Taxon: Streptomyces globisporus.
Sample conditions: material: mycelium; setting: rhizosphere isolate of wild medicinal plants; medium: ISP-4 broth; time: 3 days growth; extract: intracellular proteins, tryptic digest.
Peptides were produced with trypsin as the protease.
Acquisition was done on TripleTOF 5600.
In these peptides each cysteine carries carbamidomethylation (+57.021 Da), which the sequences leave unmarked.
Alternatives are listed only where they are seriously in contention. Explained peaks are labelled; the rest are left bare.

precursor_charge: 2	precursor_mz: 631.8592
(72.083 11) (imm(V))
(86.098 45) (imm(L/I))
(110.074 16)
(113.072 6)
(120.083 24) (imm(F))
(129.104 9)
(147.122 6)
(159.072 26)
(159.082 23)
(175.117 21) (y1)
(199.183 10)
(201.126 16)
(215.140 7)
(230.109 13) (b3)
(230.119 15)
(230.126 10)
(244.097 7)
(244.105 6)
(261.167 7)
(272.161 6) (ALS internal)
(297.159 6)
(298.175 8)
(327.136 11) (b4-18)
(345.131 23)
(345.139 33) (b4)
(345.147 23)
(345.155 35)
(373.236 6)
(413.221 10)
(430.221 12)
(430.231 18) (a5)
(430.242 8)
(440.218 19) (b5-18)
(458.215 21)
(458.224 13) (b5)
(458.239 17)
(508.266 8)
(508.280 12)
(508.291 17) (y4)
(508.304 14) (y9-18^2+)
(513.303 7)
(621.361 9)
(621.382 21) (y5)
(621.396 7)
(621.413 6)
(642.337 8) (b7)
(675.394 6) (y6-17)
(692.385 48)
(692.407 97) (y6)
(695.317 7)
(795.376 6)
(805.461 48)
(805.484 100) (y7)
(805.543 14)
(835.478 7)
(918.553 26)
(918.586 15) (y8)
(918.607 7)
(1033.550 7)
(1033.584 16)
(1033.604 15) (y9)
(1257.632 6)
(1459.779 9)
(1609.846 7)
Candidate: TGADIIALSFVR, 50%; alternatively TGADLIALSFVR, 50%
Measured neutral mass: 1261.704 Da